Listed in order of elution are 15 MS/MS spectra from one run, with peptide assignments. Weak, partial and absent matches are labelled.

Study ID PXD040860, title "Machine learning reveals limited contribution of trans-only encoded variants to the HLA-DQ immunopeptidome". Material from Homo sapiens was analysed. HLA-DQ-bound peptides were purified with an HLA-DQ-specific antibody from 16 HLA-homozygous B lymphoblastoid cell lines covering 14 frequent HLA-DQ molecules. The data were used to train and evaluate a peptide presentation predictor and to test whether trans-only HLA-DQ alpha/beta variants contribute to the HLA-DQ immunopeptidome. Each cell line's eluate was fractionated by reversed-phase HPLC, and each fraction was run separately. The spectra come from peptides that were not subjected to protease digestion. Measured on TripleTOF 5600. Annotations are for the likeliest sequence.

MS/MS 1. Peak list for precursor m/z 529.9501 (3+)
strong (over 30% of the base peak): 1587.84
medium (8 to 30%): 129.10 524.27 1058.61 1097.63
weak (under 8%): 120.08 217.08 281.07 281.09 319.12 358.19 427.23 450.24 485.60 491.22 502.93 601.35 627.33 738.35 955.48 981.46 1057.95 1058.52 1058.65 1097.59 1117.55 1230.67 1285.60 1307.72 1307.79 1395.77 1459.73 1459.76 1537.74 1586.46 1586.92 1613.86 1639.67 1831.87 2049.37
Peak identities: 120.08: immonium F, 217.08: y2-CH4SO, 281.09: y2, 491.22: y4, 524.27: p-NH3³⁺, 601.35: b5-NH3, 1097.63: b9, 1117.55: y9, 1307.72: b11, 1459.73: y12, 1587.84: p
Interpretation: KTLQFVKDHPLM[Oxidation]D
Confidence: 0.90
Monoisotopic mass: 1586.8127 Da
Precursor error: +9.9 ppm
Neutral mass: 1586.828 Da

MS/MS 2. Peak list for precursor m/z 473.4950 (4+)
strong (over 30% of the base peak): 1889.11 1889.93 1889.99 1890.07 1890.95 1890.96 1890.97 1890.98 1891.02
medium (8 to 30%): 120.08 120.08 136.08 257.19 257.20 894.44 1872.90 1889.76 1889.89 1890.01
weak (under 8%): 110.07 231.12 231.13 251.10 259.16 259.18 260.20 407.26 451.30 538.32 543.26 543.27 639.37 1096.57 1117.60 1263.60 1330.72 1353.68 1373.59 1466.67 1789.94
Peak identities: 110.07: immonium H, 120.08: immonium F, 136.08: immonium Y, 260.20: y2, 407.26: y3, 538.32: y4, 543.26: b5-H2O, 639.37: y5, 894.44: b8, 1096.57: y9, 1330.72: y11, 1353.68: b12, 1466.67: b13-H2O, 1890.97: p
Interpretation: [Gln->pyro-Glu]-QSPKHAYVKDDTMFLK
Confidence: 0.90
Monoisotopic mass: 1889.9346 Da
Precursor error: +8.6 ppm
Neutral mass: 1889.951 Da

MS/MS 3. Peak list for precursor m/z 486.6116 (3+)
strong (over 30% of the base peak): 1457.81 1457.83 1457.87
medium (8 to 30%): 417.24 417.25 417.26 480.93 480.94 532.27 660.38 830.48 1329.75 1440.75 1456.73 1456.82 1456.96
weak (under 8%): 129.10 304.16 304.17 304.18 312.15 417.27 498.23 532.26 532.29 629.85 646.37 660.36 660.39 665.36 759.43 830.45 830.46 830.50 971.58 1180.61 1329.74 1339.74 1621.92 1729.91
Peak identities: 312.15: b3-NH3, 417.25: y3, 480.93: p-NH3³⁺, 498.23: b4-NH3, 532.27: y4, 629.85: y10²⁺, 660.36: y5, 665.36: y11²⁺, 759.43: y6, 830.48: y7, 1329.74: y11, 1457.81: p
Interpretation: KAEWLAVKDERL
Confidence: 0.90
Monoisotopic mass: 1456.8038 Da
Precursor error: +6.3 ppm
Neutral mass: 1456.813 Da

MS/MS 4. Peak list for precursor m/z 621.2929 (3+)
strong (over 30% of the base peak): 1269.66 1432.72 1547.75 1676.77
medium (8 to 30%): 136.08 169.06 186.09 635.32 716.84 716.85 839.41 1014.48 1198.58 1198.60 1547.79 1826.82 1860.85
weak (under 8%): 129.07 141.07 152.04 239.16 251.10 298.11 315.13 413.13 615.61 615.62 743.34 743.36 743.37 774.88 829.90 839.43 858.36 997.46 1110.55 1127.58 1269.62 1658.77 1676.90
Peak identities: 136.08: immonium Y, 169.06: b2-NH3, 186.09: b2, 298.11: b3-NH3, 315.13: b3, 413.13: b4-NH3, 615.61: p-NH3³⁺, 635.32: y11²⁺, 716.85: y12²⁺, 743.34: y6, 829.90: y14-H2O²⁺, 858.36: y7, 997.46: y8-NH3, 1014.48: y8, 1110.55: y9-NH3, 1127.58: y9, 1198.60: y10, 1269.62: y11, 1432.72: y12, 1547.75: y13, 1658.77: y14-H2O, 1676.77: y14
Interpretation: GQEDYAAIRDNYFRSG
Confidence: 0.99
Monoisotopic mass: 1860.8391 Da
Precursor error: +9.5 ppm
Neutral mass: 1860.857 Da

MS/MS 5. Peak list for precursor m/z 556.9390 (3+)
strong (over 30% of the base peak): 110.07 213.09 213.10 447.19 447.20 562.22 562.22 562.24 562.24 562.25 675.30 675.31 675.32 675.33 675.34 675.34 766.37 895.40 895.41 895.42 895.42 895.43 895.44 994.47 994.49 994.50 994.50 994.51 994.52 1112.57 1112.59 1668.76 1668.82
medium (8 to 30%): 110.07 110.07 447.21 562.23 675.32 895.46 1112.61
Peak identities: 110.07: immonium H, 213.10: y2, 447.20: y4, 562.22: y5, 675.31: y6, 766.37: b7, 895.42: b8, 994.49: b9
Interpretation: IIHGTEDEVIDFSHG
Confidence: 0.90
Monoisotopic mass: 1667.7791 Da
Precursor error: +9.6 ppm
Neutral mass: 1667.795 Da

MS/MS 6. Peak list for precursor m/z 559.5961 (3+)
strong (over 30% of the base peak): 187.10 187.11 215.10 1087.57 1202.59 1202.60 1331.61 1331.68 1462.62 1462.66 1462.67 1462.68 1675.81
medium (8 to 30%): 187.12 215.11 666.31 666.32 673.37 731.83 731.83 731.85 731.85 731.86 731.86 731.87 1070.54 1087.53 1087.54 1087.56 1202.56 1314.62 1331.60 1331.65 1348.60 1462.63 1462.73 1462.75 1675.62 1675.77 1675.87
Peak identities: 187.11: a2, 215.10: b2, 666.31: y11²⁺, 673.37: y5, 731.83: y12²⁺, 1070.54: y9-NH3, 1087.56: y9, 1202.59: y10, 1314.62: y11-NH3, 1331.61: y11, 1462.66: y12
Interpretation: DVMEDAVEDRLDRN
Confidence: 0.90
Monoisotopic mass: 1675.7472 Da
Precursor error: +11.5 ppm
Neutral mass: 1675.766 Da

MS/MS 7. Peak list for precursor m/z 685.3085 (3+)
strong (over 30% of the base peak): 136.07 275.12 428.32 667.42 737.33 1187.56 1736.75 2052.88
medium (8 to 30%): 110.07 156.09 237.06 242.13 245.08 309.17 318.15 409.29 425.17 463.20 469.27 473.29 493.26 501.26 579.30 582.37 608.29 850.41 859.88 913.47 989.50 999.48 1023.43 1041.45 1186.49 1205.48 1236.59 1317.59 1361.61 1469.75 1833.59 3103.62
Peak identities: 110.07: immonium H, 136.07: immonium Y, 245.08: ED internal, 318.15: b3, 425.17: YSSS internal, 493.26: y4, 608.29: y5, 737.33: y6, 850.41: y7, 859.88: y15-H2O²⁺, 1023.43: b10-H2O, 1041.45: b10, 1186.49: b11-H2O, 1187.56: y10, 1317.59: b12, 1361.61: y12, 1736.75: y15
Interpretation: GPYPDYSSSSYIEDSIHH
Confidence: 0.90
Monoisotopic mass: 2052.8701 Da
Precursor error: +16.3 ppm
Neutral mass: 2052.904 Da

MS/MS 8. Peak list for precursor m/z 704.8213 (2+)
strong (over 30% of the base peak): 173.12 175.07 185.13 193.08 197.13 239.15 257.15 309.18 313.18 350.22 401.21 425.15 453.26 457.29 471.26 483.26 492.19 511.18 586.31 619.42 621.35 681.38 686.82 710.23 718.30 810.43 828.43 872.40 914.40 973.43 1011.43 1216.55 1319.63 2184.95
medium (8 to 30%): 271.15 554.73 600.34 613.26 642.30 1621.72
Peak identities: 175.07: y2-H2O, 193.08: y2, 453.26: b6-H2O, 471.26: b6, 586.31: b7, 681.38: b8-H2O, 710.23: y7, 810.43: b9-H2O, 828.43: b9, 1216.55: b13, 1319.63: y14-H2O
Interpretation: AGASLADLEDSADSS
Confidence: 0.90
Monoisotopic mass: 1407.6001 Da
Precursor error: +19.8 ppm
Neutral mass: 1407.628 Da

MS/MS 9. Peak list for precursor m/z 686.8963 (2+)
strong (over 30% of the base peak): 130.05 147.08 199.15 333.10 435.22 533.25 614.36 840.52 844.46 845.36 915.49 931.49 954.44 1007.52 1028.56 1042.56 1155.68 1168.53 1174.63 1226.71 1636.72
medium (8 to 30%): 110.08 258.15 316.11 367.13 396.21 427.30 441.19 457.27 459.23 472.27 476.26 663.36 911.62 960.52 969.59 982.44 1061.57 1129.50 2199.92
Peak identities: 130.05: y1-NH3, 147.08: y1, 199.15: b2, 258.15: GIS internal, 533.25: y5, 840.52: b8, 960.52: y9, 1042.56: b10, 1061.57: y10, 1155.68: b11, 1174.63: y11, 1226.71: b12
Interpretation: VVITEKGISDLAQ
Confidence: 0.99
Monoisotopic mass: 1371.7609 Da
Precursor error: +12.4 ppm
Neutral mass: 1371.778 Da

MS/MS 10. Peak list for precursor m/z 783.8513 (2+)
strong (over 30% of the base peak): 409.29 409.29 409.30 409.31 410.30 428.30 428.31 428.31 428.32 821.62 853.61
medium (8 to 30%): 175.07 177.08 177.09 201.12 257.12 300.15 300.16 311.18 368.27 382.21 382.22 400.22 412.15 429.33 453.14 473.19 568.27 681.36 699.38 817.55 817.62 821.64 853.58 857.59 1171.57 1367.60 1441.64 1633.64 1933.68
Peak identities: 177.09: y2, 382.21: b5-H2O, 400.22: b5, 568.27: b7-H2O, 681.36: b8-H2O, 699.38: b8, 1367.60: y14
Interpretation: AGASLADLEDSADSSSA
Confidence: 0.90
Monoisotopic mass: 1565.6693 Da
Precursor error: +12.0 ppm
Neutral mass: 1565.688 Da

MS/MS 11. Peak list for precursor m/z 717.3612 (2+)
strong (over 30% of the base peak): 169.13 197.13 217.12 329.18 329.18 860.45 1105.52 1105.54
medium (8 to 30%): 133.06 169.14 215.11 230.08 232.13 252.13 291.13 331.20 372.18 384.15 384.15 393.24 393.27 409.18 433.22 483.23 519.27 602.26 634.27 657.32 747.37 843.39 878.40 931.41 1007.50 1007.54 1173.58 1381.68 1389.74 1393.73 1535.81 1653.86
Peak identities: 133.06: y1, 215.11: y2-NH3, 232.13: y2, 329.18: y3, 384.15: b4-H2O, 483.23: b5-H2O, 1105.52: b10
Interpretation: ESGQVYVNDLPVN
Confidence: 0.90
Monoisotopic mass: 1432.6834 Da
Precursor error: +17.0 ppm
Neutral mass: 1432.708 Da

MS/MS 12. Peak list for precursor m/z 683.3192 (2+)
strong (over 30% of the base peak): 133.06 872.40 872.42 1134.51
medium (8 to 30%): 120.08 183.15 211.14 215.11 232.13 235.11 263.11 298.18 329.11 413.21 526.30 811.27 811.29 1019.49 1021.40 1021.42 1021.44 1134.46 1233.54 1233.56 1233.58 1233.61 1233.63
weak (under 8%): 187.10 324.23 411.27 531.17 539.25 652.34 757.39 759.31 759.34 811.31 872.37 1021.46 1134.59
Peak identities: 120.08: immonium F, 133.06: y1, 183.15: a2, 211.14: b2, 215.11: y2-NH3, 232.13: y2, 235.11: DF-CO internal, 263.11: DF internal, 298.18: PIS internal, 324.23: b3, 411.27: b4, 413.21: PISD internal, 526.30: b5, 652.34: b7-H2O, 757.39: b8, 872.40: b9, 1019.49: b10, 1134.51: b11, 1233.56: b12
Interpretation: IPISDGSSDFDVN
Confidence: 0.99
Monoisotopic mass: 1364.6096 Da
Precursor error: +10.4 ppm
Neutral mass: 1364.624 Da

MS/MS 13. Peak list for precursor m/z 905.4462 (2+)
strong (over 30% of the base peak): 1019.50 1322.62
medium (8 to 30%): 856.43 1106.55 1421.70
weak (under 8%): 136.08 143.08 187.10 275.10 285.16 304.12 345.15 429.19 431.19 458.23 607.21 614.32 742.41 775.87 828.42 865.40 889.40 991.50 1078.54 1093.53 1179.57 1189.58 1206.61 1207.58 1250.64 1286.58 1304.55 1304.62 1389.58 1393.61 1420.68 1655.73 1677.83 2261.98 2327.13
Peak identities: 136.08: immonium Y, 304.12: STD internal, 345.15: b3, 458.23: b4, 614.32: b5, 742.41: b6, 775.87: b13²⁺, 856.43: b7, 991.50: a8, 1019.50: b8, 1078.54: a9, 1106.55: b9, 1189.58: b10-H2O, 1207.58: b10, 1304.62: b11-H2O, 1322.62: b11, 1421.70: b12
Interpretation: [Acetyl]-SSQIRQNYSTDVEAAV
Confidence: 0.99
Monoisotopic mass: 1808.8541 Da
Precursor error: +13.1 ppm
Neutral mass: 1808.878 Da

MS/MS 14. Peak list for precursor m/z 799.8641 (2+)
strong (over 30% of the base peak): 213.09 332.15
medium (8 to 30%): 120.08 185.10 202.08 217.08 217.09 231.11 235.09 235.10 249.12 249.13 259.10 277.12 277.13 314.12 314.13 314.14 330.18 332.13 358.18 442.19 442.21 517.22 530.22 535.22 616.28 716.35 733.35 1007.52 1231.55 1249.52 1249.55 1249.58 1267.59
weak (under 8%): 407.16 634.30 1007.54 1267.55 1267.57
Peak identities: 120.08: immonium F, 185.10: PD-CO internal, 202.08: NS internal, 213.09: PD internal, 217.08: y2-H2O, 235.09: y2, 249.12: a2, 259.10: b2-H2O, 277.12: b2, 314.13: y3-H2O, 332.15: y3, 358.18: b3-H2O, 407.16: GDFS internal, 442.19: y4-H2O, 530.22: y5-NH3, 616.28: b6-H2O, 634.30: b6, 733.35: b7, 1249.55: b12-H2O, 1267.55: b12
Interpretation: EFVNSGVGDFSQPDT
Confidence: 0.90
Monoisotopic mass: 1597.6896 Da
Precursor error: +15.0 ppm
Neutral mass: 1597.714 Da

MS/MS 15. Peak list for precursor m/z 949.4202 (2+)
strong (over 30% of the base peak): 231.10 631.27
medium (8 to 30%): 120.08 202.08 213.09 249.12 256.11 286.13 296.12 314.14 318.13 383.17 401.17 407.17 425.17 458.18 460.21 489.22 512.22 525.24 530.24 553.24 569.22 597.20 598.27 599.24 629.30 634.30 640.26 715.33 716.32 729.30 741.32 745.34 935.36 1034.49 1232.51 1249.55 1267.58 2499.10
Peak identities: 120.08: immonium F, 213.09: y2-H2O, 231.10: y2, 249.12: a2, 296.12: PDT-H2O internal, 314.14: PDT internal, 318.13: y3, 401.17: y4-H2O, 407.17: GDFS internal, 631.27: y6, 634.30: b6, 715.33: b7-H2O, 716.32: b7-NH3, 741.32: y7-H2O, 1034.49: b10-H2O, 1249.55: b12-H2O, 1267.58: b12
Interpretation: EFVNSGVGDFSQPDTSPD
Confidence: 0.60
Runners-up: none of these (prob. 0.40)
Neutral mass: 1896.826 Da